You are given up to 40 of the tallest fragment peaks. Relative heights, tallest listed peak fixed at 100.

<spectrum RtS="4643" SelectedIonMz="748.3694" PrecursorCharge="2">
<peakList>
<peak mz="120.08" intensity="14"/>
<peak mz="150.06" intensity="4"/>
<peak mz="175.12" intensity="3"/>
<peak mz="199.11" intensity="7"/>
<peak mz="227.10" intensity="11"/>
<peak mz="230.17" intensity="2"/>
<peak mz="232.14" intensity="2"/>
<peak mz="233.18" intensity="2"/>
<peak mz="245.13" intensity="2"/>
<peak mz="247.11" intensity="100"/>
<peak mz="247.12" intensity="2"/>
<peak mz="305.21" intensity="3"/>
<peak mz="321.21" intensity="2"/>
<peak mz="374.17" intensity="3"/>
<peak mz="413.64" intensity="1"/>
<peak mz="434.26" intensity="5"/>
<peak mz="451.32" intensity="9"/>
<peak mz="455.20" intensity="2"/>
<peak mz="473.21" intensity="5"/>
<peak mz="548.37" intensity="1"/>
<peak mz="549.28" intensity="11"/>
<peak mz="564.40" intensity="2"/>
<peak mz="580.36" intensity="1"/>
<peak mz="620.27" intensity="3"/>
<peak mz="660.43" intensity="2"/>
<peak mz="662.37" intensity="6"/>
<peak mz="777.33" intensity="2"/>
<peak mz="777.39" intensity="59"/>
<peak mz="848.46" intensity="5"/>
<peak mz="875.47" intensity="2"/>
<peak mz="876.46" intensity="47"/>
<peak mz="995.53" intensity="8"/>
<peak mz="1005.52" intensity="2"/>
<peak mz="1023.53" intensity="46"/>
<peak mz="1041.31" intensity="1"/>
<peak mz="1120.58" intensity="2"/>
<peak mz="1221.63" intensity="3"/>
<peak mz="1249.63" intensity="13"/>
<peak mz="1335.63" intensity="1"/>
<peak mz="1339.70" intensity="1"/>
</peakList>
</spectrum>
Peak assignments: 120.08 imm. F, 150.06 y1, 199.11 int(PE-CO), 227.10 int(PE), 245.13 int(FP), 247.11 y2, 305.21 cleaved tag, 374.17 int(FPE), 434.26 b1, 455.20 y4-H2O, 473.21 y4, 549.28 b2, 620.27 y5, 662.37 b3, 777.39 b4, 848.46 a5, 876.46 b5, 995.53 a6, 1005.52 b6-H2O, 1023.53 b6, 1120.58 b7, 1221.63 a8, 1249.63 b8
Leading candidate: (tmtpro)-EDLDVFPEPM [very high]
Formula: C61[13C]7H103N11[15N]2O22S
Monoisotopic mass: 1494.7237 Da
Matched intensity: 91%
Bond coverage: 9 of 9
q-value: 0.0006
Protein: Up-regulator of cell proliferation (Urgcp, Q5NCI0)
Organism: Mus musculus
Measured neutral mass: 1494.724 Da
Termini: one end was not made by the enzyme

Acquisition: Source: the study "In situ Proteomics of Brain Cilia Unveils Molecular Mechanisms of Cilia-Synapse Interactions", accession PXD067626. Taxon: Mus musculus. Recorded for this sample: extract: streptavidin-enriched biotinylated proteins; fraction: fraction 1. Protease used: trypsin. How were the ions fragmented? By HCD.